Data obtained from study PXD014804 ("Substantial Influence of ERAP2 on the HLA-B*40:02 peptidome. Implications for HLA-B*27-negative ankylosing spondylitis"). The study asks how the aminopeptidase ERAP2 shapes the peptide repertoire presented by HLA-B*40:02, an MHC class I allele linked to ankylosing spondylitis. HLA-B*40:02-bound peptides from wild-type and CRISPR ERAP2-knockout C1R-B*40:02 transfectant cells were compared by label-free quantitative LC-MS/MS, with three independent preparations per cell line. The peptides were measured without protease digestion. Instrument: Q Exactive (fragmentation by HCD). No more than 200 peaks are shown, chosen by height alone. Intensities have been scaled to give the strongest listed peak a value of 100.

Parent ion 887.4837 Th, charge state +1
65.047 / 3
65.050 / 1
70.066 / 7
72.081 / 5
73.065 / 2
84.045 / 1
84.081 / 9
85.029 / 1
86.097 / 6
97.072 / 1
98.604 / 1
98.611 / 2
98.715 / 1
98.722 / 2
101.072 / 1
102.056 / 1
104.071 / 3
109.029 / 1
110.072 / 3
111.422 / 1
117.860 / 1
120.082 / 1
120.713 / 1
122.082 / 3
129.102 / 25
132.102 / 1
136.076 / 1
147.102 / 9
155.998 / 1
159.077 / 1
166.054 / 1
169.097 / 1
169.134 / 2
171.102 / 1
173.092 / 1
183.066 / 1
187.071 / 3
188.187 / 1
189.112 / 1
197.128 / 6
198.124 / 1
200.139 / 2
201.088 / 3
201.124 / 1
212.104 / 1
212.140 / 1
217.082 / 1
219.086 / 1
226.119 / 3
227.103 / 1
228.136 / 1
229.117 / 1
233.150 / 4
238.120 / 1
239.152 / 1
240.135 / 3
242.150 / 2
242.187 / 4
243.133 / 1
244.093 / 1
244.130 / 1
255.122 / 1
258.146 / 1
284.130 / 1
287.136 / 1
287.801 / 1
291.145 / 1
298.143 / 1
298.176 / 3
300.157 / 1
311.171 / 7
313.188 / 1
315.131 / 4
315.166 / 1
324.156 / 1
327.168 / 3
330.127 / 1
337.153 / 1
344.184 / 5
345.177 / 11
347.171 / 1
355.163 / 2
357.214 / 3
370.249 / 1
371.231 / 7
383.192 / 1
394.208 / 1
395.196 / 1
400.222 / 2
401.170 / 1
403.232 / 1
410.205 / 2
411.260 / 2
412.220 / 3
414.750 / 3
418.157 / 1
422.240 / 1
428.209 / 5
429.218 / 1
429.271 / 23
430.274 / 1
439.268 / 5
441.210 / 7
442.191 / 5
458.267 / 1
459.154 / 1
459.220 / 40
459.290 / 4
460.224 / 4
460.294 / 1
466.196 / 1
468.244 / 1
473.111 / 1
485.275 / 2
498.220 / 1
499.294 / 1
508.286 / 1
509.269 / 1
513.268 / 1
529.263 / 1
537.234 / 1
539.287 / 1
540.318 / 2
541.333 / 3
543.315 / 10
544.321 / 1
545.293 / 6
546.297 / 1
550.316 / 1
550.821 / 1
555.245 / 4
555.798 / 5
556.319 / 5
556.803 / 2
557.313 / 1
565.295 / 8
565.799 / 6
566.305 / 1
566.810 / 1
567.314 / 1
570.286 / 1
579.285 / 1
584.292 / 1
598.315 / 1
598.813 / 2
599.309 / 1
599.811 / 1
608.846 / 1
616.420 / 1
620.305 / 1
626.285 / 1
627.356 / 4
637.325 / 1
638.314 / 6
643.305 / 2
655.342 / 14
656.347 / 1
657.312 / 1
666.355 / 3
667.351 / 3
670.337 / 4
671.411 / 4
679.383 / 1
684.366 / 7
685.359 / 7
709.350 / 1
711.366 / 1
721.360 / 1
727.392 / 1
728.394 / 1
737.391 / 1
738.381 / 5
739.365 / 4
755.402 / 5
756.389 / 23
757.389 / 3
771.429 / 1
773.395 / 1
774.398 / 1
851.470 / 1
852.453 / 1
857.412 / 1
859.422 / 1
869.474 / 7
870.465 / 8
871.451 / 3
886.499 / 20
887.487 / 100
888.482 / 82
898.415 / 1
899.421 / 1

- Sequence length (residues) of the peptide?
  Number of residues: 8.

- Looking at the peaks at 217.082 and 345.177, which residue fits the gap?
  The observed gap, 128.095, agrees with the residue mass of lysine (K), 128.095.

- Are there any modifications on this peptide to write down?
  No, there is none to report.

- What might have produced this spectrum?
  SEKNPVTL
Confidence: 99%

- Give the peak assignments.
  132.10: y1 | 233.15: y2 | 429.27: y4 | 543.32: y5 | 671.41: y6 | 217.08: b2 | 345.18: b3 | 459.22: b4 | 655.34: b6 | 756.39: b7 | 411.26: y4-H2O | 441.21: b4-H2O | 442.19: b4-NH3 | 637.33: b6-H2O | 638.31: b6-NH3 | 738.38: b7-H2O | 739.37: b7-NH3 | 728.39: a7 | 869.47: precursor-H2O | 870.47: precursor-NH3 | 887.49: precursor | 169.13: int PV-CO | 197.13: int PV | 201.12: int VT | 212.10: int NP | 240.14: int EK-H2O | 258.15: int EK | 298.18: int PVT | 311.17: int NPV | 412.22: int NPVT | 439.27: int KNPV | 70.07: immonium P | 72.08: immonium V | 84.05: immonium E-H2O | 84.08: immonium K-NH3 | 86.10: immonium L/I | 102.06: immonium E | 430.27: y4 M+1 | 460.22: b4 M+1 | 544.32: y5 M+1 | 656.35: b6 M+1 | 757.39: b7 M+1

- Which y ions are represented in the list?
  y1, y2, y4, y5 and y6.

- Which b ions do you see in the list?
  b2, b3, b4, b6 and b7.

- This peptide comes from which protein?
  Spindle and kinetochore-associated protein 2 (SKA2, Q8WVK7), residues 39 to 46.